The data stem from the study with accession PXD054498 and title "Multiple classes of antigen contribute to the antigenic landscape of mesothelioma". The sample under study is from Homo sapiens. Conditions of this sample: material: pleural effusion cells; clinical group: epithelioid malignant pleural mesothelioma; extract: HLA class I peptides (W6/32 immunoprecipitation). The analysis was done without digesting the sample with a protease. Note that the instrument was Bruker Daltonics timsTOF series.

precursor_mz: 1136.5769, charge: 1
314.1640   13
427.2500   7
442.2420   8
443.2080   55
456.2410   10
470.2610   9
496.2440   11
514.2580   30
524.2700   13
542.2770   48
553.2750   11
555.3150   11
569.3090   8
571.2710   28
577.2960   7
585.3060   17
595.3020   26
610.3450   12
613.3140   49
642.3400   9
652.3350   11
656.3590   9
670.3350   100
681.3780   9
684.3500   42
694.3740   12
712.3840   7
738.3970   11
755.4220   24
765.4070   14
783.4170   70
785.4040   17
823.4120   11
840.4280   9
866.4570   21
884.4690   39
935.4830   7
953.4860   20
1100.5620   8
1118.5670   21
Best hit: DVVEVAGLTSF
Confidence: very high, 99%
Could also be: none found
PTMs: none
Intensity explained: 66%
Bonds covered: 7 of 10
Organism: Homo sapiens
Stretches of unproven order: D1-V3, S10-F11
Peak assignments:
314.1640	b3
427.2500	int(VVEV)
443.2080	b4
524.2700	y5
542.2770	b5
577.2960	y6-H2O
595.3020	y6
613.3140	b6
642.3400	a7
670.3350	b7
694.3740	y7
755.4220	a8
765.4070	b8-H2O
783.4170	b8
823.4120	y8
866.4570	b9-H2O
884.4690	b9
953.4860	b10-H2O
1118.5670	p-H2O